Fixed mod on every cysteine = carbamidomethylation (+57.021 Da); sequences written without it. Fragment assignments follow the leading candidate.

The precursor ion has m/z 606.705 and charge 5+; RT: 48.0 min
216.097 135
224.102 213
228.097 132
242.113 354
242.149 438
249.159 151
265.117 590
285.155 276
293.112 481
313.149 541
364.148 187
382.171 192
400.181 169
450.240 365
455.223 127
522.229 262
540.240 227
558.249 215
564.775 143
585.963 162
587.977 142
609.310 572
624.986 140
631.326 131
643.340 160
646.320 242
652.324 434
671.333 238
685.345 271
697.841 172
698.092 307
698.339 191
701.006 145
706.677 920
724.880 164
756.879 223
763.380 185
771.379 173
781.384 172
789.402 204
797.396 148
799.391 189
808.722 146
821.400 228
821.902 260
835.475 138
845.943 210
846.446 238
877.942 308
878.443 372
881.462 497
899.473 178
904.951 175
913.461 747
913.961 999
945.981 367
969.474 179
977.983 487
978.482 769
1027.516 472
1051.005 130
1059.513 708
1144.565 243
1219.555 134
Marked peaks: 771.379 = y6+, 899.473 = y7+, 450.240 = y7++, 564.775 = y9++, 756.879 = y12++, 821.400 = y13++, 877.942 = y14++, 913.461 = y15++, 609.310 = y15+++, 977.983 = y16++, 652.324 = y16+++, 1059.513 = y17++, 706.677 = y17+++, 1144.565 = y19++, 763.380 = y19+++, 242.149 = b3+, 799.391 = b10+, 835.475 = y7-CH4SO+, 881.462 = y7-H2O+, 724.880 = y12-CH4SO++, 789.402 = y13-CH4SO++, 845.943 = y14-CH4SO++, 904.951 = y15-NH3++, 945.981 = y16-CH4SO++, 969.474 = y16-NH3++, 1027.516 = y17-CH4SO++, 1051.005 = y17-NH3++, 781.384 = b10-H2O+, 216.097 = int. SGA, 224.102 = int. PSG-H2O, 242.113 = int. PSG, 265.117 = int. YE-CO, 293.112 = int. YE, 313.149 = int. PSGA, 364.148 = int. YEA, 400.181 = int. PSGAS, 821.902 = y13++ 13C, 846.446 = y14-CH4SO++ 13C, 878.443 = y14++ 13C, 913.961 = y15++ 13C, 978.482 = y16++ 13C
Putative IDs:
#1 AAVPSGASTGIYEALELRDNDKTRYM(ox)GK - 90%
Formula: C129H209N37O45S
Monoisotopic mass: 3028.4924 Da
Intensity explained: 77%
Organism: Homo sapiens
Order not fixed by the main ion series: A1-V3, P4-T9, L17-D19, N20-D21, T23-K28

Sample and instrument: The specimen is from Homo sapiens. Conditions of this sample: strain: MDA-MB-231; material: conditioned medium (secretome); method: SILAC, Q Exactive. Cleaved with trypsin. Acquired with HCD fragmentation.